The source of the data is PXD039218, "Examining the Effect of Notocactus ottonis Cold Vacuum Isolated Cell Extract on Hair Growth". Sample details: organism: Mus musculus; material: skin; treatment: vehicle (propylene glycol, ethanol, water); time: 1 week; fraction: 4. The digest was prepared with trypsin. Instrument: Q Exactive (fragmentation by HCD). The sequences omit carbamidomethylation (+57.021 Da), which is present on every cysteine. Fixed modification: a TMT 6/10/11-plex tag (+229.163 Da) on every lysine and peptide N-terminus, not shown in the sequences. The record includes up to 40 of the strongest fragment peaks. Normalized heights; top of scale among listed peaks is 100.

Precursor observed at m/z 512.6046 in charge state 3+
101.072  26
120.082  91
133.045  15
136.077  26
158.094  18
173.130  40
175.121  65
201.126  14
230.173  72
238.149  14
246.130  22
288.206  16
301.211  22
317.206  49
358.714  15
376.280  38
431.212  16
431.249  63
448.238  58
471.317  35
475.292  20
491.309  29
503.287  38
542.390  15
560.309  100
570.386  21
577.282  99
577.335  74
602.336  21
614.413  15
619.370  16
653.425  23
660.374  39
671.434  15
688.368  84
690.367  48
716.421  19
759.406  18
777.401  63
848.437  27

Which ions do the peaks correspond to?
- y1 +R, 175.121
- y2 +L, 288.206
- y3 +C, 448.238
- y4 +E, 577.282
- y5 +L, 690.367
- y6 +S, 777.401
- y7 +A, 848.437
- b1 +S, 317.206
- b2 +W, 503.287
- b3 +G, 560.309
- b4 +Q, 688.368
- b5 +A, 759.406
- y1-NH3, 158.094
- y3-NH3, 431.212
- a2, 475.292
- a4, 660.374
- int SL-CO, 173.130
- int SL, 201.126
- Imm-Q, 101.072
- Imm-C(cam), 133.045
- cleaved tag, 230.173

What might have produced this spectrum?
SWGQASLECLR (confident)

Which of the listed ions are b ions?
b1, b2, b3, b4 and b5.

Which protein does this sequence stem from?
Macrophage mannose receptor 1 (Mrc1, Q61830, Mus musculus), residues 1254 to 1264.